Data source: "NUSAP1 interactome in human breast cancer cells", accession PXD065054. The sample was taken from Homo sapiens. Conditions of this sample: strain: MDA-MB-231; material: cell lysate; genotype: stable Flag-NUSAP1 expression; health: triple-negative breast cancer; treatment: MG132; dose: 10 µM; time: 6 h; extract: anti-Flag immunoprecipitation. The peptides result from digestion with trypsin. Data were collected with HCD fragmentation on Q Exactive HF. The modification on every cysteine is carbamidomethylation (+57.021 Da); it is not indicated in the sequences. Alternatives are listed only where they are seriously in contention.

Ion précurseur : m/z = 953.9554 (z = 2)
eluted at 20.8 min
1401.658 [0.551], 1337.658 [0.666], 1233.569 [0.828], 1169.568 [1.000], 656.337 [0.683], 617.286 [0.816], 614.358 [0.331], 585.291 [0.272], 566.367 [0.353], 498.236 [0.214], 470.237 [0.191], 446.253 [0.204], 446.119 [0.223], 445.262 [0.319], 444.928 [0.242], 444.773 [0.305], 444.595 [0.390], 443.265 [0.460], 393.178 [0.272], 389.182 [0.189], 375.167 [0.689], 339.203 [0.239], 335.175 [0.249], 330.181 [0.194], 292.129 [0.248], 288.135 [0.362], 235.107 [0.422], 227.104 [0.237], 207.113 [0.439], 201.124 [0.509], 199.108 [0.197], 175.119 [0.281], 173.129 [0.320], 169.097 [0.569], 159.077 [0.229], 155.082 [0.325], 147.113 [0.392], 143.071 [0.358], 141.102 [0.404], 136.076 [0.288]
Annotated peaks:
- y1 +K, 147.11
- y3 +GM, 335.18
- y4 +Y, 498.24
- y11, 1233.57
- y11^2+, 617.29
- y13 +PA, 1401.66
- b2 +IS, 201.12
- y11-64, 1169.57
- y11-64^2+, 585.29
- y13-64, 1337.66
- b3-18, 330.18
- b7-18, 656.34
- a2, 173.13
- int(SFG), 292.13
- int(PGFS), 389.18
- int(SFGT), 393.18
- Y immonium, 136.08
Ranked matches:
  ISFGTPAPGFSSM(+15.99)LYGMK (confidence 90%)
Mods: oxidation on M13
Molecular formula: C87H131N19O25S2
Calculated monoisotopic mass: 1905.9005 Da
Matched intensity: 50%
Bond coverage: 6 of 17
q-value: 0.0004
Neutral mass: 1905.896 Da
Order not fixed by the main ion series: I1-S2, F3-T5, P6-A7, P8-L14, G16-M17